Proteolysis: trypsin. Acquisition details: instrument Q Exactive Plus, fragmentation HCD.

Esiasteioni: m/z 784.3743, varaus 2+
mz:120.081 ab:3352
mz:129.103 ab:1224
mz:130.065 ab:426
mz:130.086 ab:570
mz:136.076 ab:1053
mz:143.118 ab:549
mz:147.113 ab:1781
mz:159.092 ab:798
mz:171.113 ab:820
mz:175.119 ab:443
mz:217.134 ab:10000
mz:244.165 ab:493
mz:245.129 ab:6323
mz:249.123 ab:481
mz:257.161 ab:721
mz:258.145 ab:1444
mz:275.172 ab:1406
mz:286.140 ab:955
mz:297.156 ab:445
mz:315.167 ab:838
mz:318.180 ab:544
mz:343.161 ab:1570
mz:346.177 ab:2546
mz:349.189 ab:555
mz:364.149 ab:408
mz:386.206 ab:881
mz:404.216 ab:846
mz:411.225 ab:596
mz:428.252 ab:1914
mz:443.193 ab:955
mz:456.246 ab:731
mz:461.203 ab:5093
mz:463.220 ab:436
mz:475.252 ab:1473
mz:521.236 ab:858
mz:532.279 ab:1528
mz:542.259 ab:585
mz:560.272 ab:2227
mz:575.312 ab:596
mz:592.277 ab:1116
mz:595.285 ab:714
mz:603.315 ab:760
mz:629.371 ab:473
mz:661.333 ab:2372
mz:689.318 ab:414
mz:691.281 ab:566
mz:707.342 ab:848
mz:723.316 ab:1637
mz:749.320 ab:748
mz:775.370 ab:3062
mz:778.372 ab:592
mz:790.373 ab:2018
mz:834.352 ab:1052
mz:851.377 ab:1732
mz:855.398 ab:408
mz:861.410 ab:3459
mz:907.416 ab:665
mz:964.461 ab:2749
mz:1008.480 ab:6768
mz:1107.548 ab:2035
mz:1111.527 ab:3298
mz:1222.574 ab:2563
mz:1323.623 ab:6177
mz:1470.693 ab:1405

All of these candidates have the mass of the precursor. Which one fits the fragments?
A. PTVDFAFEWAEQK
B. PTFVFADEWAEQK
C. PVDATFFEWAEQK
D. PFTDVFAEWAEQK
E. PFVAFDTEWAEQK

D fits best. Looking at matched b and y ions, we get 11 for A, 11 for B, 9 for C, 19 for D and 11 for E.

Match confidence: 0.99
Marked peaks: 217.134 (a2), 1008.480 (y8), 245.129 (b2), 1323.623 (y11), 461.203 (b4), 861.410 (y7), 120.081 (imm. F), 775.370 (prec-H2O²⁺), 1222.574 (y10), 346.177 (b3), 661.333 (y5), 560.272 (b5), 1107.548 (y9), 790.373 (y6), 147.113 (y1), 532.279 (a5), 475.252 (y4), 258.145 (y2-NH3), 275.172 (y2), 1470.693 (y12), 129.103 (y1-H2O), 443.193 (b4-H2O), 386.206 (y3-H2O), 707.342 (b6), 404.216 (y3), 159.092 (imm. W), 257.161 (y2-H2O), 907.416 (b8), 778.372 (b7), 542.259 (b5-H2O), 130.086 (y1-NH3), 318.180 (a3), 249.123 (internal-FT), 463.220 (internal-FTDV), 364.149 (internal-FTD)